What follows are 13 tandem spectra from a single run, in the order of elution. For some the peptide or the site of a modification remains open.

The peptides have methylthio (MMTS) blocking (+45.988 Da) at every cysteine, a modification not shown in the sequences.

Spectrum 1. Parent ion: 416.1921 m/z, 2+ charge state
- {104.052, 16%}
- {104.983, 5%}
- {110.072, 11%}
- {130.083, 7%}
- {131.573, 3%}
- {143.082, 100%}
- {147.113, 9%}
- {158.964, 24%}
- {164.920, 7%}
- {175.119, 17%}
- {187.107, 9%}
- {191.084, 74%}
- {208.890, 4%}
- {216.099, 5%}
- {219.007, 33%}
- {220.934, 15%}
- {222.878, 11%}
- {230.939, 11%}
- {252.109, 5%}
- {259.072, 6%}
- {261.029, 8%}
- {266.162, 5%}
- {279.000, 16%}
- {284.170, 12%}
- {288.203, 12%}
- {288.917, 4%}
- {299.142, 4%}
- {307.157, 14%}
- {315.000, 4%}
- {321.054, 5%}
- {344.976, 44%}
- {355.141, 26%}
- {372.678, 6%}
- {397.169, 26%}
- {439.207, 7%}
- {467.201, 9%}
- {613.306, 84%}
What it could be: unassigned

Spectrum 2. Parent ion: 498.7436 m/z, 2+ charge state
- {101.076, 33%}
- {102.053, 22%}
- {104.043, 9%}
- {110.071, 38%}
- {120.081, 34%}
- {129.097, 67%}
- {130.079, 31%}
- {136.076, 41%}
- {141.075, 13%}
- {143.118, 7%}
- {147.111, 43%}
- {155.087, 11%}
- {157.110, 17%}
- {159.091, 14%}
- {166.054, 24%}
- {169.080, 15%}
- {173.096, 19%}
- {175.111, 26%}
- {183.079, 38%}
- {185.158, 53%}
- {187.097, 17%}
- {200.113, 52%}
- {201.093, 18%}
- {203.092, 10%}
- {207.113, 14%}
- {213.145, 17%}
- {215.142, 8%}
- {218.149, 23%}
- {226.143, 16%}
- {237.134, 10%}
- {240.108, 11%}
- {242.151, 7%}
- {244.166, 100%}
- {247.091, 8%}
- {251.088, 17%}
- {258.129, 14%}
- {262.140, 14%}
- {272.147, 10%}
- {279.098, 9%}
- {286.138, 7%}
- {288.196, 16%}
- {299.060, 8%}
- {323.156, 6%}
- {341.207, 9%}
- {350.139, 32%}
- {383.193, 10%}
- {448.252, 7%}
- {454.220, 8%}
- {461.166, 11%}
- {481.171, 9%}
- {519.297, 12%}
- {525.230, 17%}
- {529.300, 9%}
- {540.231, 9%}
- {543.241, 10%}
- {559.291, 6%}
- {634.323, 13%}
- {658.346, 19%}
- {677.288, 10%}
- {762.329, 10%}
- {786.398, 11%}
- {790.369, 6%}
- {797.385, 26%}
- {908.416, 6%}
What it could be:
#1 AQYDAMVAK, highly likely
Backbone bonds with an ion: 6 of 8; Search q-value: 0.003; From protein: Niban apoptosis regulator 2 (FAM129B, A0A8V1AM04); Position in protein: 327-335; Organism: Gallus gallus
Fragment assignments: 147.111 = y1, 136.076 = imm(Y), 183.079 = b2-NH3, 797.385 = y7, 218.149 = y2, 634.323 = y6, 519.297 = y5, 461.166 = b4-NH3, 454.220 = y8-H2O++, 448.252 = y4, 908.416 = y8-NH3

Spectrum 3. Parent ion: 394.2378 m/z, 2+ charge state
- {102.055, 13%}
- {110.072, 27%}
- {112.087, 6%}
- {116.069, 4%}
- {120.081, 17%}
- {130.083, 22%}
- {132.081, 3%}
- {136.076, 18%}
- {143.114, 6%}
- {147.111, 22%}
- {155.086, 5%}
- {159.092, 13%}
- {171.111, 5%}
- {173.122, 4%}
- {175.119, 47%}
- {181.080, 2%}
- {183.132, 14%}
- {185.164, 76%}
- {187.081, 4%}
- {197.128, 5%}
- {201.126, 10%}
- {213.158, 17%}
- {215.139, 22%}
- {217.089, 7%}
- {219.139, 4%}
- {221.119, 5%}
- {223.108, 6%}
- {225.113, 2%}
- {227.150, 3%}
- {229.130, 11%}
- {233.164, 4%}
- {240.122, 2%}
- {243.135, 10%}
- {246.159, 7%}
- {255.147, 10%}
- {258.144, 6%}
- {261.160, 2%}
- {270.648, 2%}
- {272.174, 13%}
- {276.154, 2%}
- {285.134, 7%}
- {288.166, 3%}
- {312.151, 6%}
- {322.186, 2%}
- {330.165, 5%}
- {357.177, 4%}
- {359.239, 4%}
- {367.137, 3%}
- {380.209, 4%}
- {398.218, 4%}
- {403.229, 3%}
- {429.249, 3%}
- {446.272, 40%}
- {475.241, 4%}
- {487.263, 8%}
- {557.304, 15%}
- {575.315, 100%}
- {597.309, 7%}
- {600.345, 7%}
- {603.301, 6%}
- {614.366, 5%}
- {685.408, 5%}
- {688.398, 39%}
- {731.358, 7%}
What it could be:
#1 VLESLAR, almost certain
Backbone bonds with an ion: 6 of 6; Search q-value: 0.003; From protein: CDGSH iron-sulfur domain-containing protein 2 (CISD2, A0A8V0YYM2); Position in protein: 2-8; Organism: Gallus gallus
Fragment assignments: 575.315 = y5, 185.164 = a2, 175.119 = y1, 446.272 = y4, 688.398 = y6, 215.139 = int. LE-CO, 213.158 = b2, 557.304 = y5-H2O, 102.055 = imm(E), 229.130 = y2-NH3, 243.135 = int. LE, 201.126 = int. SL, 246.159 = y2, 112.087 = imm(R-NH3), 330.165 = int. LES, 359.239 = y3, 429.249 = y4-NH3, 288.166 = y5++

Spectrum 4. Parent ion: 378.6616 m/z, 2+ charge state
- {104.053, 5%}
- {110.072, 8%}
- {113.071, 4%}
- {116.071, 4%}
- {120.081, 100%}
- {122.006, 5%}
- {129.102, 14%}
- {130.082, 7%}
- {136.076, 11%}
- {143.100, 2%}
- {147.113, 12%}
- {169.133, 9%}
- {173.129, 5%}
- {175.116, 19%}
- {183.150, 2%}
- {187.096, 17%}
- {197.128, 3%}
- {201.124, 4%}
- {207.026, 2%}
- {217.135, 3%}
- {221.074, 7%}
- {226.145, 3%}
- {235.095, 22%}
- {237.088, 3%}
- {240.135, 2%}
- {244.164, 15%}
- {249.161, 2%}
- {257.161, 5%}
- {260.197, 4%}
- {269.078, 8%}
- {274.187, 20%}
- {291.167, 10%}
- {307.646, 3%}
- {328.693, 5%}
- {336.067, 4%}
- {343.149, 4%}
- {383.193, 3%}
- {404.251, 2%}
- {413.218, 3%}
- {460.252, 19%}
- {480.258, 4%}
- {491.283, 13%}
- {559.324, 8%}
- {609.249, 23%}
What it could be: no confident match

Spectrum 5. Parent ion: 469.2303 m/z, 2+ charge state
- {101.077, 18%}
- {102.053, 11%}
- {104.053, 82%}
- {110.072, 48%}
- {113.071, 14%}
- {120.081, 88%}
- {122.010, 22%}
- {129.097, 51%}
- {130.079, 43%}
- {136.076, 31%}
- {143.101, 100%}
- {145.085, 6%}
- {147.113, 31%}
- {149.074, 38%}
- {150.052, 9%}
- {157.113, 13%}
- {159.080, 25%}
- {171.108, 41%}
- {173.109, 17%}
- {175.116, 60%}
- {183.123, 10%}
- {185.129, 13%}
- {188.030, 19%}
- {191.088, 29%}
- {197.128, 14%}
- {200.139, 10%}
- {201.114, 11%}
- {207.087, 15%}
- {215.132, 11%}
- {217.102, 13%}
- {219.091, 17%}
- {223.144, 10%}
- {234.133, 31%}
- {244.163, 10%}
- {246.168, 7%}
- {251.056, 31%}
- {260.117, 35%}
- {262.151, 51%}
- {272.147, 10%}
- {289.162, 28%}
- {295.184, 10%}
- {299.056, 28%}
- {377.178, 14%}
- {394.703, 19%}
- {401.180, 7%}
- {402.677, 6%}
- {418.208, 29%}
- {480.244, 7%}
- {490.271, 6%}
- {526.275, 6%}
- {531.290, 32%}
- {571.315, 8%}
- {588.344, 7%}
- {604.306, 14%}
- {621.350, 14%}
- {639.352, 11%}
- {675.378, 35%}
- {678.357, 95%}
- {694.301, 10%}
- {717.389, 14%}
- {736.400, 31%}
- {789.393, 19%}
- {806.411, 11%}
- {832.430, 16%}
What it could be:
#1 QMFLENR, highly likely
Backbone bonds with an ion: 4 of 6; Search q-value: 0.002; From protein: StAR-related lipid transfer protein 9 (STARD9, A0A8V0Z4Q4); Position in protein: 2523-2529; Organism: Gallus gallus
Fragment assignments: 678.357 = y5, 120.081 = imm(F), 104.053 = imm(M), 531.290 = y4, 418.208 = y3, 289.162 = y2, 401.180 = y3-NH3

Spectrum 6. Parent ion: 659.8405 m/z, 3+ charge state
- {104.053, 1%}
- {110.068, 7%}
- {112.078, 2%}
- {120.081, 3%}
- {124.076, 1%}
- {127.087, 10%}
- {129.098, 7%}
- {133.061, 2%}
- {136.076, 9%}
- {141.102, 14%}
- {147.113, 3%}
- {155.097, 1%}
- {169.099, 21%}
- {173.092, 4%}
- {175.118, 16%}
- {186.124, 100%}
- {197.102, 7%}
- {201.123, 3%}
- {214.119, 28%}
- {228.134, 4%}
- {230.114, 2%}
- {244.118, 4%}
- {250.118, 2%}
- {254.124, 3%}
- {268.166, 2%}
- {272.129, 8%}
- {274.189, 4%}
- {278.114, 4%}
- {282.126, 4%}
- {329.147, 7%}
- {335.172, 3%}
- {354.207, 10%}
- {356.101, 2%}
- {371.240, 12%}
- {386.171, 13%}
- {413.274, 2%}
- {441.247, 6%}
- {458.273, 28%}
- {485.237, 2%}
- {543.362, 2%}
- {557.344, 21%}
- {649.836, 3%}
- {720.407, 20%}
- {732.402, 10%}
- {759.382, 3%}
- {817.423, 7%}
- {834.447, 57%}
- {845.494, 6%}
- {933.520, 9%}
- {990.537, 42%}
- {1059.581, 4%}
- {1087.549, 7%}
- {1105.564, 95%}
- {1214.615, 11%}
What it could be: unknown

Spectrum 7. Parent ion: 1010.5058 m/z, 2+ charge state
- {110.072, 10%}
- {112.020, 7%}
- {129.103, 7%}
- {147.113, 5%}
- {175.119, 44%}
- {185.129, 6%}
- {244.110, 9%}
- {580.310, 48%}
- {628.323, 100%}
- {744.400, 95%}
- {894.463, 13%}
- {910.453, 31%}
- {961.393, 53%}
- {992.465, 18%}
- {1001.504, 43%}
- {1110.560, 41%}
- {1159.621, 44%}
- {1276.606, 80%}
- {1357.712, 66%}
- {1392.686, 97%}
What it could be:
#1 GWLRDPNAPPGDAGEQAIR, highly likely
Backbone bonds with an ion: 5 of 18; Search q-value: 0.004; From protein: Vinculin (VCL, P12003); Position in protein: 282-300; Organism: Gallus gallus
Fragment assignments: 628.323 = b5, 1392.686 = y14, 744.400 = y7, 1276.606 = b12, 175.119 = y1, 1001.504 = parent-H2O++, 1110.560 = y11, 910.453 = b8, 244.110 = b2, 185.129 = int. AI

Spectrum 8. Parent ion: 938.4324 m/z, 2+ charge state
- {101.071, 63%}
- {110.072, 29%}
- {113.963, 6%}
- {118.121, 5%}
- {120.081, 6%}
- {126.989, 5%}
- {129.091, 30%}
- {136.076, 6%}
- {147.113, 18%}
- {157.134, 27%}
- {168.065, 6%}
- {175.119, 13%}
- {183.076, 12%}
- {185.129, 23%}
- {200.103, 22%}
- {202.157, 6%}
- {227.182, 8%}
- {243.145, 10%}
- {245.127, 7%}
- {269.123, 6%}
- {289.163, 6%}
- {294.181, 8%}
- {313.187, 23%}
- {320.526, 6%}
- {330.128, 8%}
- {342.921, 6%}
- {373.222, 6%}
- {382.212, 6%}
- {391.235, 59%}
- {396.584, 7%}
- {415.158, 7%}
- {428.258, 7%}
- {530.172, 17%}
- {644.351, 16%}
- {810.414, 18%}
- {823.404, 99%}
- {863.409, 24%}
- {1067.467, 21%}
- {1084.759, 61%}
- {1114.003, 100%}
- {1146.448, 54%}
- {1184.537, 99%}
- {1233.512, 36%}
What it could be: unassigned

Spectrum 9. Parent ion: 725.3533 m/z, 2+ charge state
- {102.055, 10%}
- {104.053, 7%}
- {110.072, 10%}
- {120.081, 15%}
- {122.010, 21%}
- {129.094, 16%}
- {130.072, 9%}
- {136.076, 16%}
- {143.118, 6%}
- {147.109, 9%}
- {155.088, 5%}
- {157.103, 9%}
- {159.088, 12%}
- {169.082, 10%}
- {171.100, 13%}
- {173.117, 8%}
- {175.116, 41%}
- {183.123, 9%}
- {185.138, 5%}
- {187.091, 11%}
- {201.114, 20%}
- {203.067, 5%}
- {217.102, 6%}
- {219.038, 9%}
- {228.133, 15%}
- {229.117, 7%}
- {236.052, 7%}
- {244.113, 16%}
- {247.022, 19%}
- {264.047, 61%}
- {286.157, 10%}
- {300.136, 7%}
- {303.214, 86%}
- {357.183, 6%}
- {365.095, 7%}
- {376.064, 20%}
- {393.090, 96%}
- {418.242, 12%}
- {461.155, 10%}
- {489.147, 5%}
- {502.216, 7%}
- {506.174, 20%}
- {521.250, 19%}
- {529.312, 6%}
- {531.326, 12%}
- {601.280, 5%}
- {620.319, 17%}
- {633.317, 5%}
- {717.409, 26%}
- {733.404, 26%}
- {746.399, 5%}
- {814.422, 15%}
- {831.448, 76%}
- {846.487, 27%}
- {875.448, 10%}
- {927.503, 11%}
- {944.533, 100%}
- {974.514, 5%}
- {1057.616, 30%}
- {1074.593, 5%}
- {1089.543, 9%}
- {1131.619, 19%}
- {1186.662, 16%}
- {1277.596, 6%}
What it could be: none found
Several fragments fit a peptide of similar m/z: SDIGEVILVGGMTR [z=2] - 203.067 = b2, 502.216 = b5, 521.250 = y5, 601.280 = b6, 620.319 = y6, 733.404 = y7, 846.487 = y8, 1074.593 = y10, 1131.619 = y11

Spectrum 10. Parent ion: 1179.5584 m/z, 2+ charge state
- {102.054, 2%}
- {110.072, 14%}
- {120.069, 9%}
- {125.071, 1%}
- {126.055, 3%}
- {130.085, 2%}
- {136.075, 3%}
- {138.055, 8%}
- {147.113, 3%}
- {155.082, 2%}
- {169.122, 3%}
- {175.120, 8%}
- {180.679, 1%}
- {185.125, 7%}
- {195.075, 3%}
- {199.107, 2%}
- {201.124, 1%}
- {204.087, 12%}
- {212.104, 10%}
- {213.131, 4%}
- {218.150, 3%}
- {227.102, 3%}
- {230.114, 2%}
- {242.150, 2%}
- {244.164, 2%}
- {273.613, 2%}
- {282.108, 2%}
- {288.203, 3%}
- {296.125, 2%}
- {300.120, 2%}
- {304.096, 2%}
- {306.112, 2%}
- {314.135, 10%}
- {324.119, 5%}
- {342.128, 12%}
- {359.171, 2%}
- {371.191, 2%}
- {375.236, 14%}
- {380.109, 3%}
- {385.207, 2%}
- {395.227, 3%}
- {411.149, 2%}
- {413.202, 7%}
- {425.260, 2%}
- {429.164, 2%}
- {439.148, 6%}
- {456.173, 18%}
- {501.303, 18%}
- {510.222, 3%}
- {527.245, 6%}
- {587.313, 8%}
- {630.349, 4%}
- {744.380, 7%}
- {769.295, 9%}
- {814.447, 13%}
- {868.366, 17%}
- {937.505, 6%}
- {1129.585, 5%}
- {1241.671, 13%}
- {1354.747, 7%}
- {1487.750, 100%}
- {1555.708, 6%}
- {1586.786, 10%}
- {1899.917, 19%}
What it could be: unknown
Several fragments fit a peptide of similar m/z: NPEDPSEVPGGFLSDLNPDSLR [z=2] - 175.120 = y1, 212.104 = b2, 288.203 = y2, 375.236 = y3, 456.173 = b4, 587.313 = y5, 769.295 = b7, 814.447 = y7, 868.366 = b8, 1129.585 = y10, 1487.750 = y14

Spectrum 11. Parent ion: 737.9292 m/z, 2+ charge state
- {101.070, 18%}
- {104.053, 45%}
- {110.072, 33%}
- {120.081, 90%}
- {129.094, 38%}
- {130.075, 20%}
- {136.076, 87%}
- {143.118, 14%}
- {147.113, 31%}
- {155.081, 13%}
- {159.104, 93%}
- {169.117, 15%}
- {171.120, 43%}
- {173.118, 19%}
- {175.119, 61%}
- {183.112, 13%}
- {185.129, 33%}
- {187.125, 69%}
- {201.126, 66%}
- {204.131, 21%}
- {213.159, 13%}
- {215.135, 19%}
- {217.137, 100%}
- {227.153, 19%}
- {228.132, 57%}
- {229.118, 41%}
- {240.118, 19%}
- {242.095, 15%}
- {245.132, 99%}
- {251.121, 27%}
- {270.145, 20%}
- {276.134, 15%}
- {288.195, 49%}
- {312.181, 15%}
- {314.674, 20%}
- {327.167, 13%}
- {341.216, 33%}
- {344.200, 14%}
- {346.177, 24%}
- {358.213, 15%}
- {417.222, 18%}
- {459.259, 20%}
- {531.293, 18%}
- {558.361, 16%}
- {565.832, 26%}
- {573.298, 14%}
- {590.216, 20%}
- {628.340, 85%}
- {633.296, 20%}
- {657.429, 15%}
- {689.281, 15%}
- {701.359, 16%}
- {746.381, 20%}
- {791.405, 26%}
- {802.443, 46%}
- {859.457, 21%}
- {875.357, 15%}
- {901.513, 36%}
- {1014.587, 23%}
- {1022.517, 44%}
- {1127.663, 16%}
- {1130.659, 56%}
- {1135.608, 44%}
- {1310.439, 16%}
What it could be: no reliable match

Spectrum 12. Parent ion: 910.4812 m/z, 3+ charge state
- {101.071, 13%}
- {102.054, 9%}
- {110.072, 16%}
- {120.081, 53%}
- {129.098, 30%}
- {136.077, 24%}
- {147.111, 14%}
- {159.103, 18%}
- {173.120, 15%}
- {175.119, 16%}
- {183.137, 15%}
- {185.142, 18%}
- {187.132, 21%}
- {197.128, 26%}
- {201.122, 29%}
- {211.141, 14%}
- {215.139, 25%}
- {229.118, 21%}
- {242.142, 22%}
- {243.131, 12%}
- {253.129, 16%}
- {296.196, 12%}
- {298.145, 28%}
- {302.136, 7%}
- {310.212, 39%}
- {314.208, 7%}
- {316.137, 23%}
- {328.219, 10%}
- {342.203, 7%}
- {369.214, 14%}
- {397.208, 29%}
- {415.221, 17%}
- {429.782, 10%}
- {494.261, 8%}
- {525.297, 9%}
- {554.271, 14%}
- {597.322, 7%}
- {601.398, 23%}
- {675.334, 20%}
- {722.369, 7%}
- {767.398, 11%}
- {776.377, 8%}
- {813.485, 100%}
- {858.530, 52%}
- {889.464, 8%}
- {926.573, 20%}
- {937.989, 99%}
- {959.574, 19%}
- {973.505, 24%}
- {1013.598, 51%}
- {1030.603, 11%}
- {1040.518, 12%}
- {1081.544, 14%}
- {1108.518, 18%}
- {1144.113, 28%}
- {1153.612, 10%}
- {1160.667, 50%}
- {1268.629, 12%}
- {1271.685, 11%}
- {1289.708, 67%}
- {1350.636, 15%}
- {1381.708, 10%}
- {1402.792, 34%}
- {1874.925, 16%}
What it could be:
#1 QILDWHFANLEFANATPLSTLSLK, about even
Fragment assignments: 120.081 = imm(F), 858.530 = y8, 1013.598 = y10-NH3, 397.208 = b6++, 675.334 = b11-H2O++, 959.574 = y9, 1108.518 = b9-NH3, 110.072 = imm(H), 1350.636 = b11-NH3, 147.111 = y1, 554.271 = b9-H2O++, 101.071 = a1, 296.196 = int. LSL-H2O, 1030.603 = y10, 102.054 = imm(E), 776.377 = b6-NH3, 314.208 = int. LSL, 342.203 = int. ILD
Probably mixed in: LDSVIEFSIPDSLLIR [z=2] - 175.119 = y1, 229.118 = b2, 601.398 = y5, 813.485 = y7, 1160.667 = y10, 1289.708 = y11, 1402.792 = y12

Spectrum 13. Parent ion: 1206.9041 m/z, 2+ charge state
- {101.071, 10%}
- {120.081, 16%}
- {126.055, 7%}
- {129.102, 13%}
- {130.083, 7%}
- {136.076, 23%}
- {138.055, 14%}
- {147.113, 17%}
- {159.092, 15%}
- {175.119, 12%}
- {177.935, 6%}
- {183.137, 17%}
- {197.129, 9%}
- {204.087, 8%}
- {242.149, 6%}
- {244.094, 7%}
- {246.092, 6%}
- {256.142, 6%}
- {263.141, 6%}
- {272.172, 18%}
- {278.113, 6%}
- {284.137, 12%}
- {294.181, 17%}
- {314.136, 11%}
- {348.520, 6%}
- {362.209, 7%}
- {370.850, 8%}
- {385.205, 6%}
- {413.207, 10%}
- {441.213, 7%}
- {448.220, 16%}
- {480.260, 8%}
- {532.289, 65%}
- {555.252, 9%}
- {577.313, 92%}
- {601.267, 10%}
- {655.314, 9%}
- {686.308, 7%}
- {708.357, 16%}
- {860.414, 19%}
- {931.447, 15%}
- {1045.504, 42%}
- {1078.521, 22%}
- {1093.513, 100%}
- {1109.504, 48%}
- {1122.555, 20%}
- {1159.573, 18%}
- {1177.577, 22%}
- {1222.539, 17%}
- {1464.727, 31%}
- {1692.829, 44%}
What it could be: no reliable match

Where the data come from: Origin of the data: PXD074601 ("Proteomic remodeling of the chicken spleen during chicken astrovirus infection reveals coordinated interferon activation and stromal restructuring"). Organism of origin: Gallus gallus. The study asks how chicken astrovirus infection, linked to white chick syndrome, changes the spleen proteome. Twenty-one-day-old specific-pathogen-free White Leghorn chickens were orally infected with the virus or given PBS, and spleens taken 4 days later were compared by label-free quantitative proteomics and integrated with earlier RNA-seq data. Spleen homogenized in SDS buffer, FASP digestion with trypsin/LysC after TCEP reduction and MMTS alkylation; nanoAcquity UPLC RP-18 160 min gradient, Q Exactive, data-dependent top-12 MS/MS, label-free quantification. Experimental condition: strain: specific-pathogen-free White Leghorn; material: spleen; time: 4 days post-infection. Proteolysis: trypsin. Acquired on Q Exactive.